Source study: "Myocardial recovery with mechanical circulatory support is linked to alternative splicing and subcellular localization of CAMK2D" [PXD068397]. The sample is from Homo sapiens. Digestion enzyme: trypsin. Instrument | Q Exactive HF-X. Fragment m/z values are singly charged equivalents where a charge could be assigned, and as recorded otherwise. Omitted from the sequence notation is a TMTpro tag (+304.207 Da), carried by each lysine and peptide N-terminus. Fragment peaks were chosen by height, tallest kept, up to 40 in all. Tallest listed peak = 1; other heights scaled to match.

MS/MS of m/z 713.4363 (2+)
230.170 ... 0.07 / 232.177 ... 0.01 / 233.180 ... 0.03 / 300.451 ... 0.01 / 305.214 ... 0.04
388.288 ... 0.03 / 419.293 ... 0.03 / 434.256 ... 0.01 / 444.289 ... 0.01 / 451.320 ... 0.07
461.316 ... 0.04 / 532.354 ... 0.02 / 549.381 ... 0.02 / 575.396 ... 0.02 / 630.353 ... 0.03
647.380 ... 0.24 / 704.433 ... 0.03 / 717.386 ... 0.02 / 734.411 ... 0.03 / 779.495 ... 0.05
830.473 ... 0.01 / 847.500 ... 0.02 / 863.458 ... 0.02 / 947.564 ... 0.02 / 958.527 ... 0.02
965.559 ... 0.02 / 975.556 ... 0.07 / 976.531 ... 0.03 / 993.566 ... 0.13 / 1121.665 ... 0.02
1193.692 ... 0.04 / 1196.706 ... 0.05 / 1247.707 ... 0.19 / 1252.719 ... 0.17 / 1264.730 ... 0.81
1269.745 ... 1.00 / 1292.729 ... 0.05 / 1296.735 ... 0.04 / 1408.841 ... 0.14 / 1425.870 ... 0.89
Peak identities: 305.21 cleaved tag; 451.32 y1; 461.32 b1; 532.35 b2; 630.35 b3-NH3; 647.38 b3; 704.43 precursor-H2O^2; 717.39 b4-NH3; 734.41 b4; 779.50 y4; 830.47 b5-NH3; 847.50 b5; 947.56 a6; 958.53 b6-NH3; 965.56 y6; 975.56 b6; 1425.87 precursor
Proposed peptide: RADSLQK, 99%
Molecular formula: C49[13C]14H110N14[15N]4O18
Theoretical neutral mass: 1424.8597 Da
Precursor mass error: -1.1 ppm
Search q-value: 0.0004
Protein match: Cytoplasmic aconitate hydratase (ACO1, P21399)
Position in protein: 135-141
Taxon: Homo sapiens
Observed mass: 1424.858 Da